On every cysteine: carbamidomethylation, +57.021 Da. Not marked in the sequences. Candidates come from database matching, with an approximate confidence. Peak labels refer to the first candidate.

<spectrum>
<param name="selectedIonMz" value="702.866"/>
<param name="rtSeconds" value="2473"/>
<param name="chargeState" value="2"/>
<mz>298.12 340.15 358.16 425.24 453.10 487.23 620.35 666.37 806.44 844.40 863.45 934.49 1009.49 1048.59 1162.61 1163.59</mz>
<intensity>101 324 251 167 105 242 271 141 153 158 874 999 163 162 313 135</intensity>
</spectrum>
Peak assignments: {"934.49": "y8", "863.45": "y7", "340.15": "b3-H2O", "1162.61": "y10", "620.35": "y5", "358.16": "b3", "806.44": "y6"}
Putative peptide: ELDIAGWFNALR (prob. 0.99)
Modifications: none | Chemical formula: C65H97N17O18 | Calculated monoisotopic mass: 1403.7197 Da | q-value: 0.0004 | Protein's organism: Myxococcus xanthus | Residues the ladder does not order: E1-L2, F8-R12

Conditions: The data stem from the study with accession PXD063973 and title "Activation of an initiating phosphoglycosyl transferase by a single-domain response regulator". The sample was obtained from Myxococcus xanthus DK 1622. Recorded for this sample: strain: DK1622 background; material: cells. Proteins were digested with trypsin. Instrument: Orbitrap Exploris 480; fragmentation: HCD.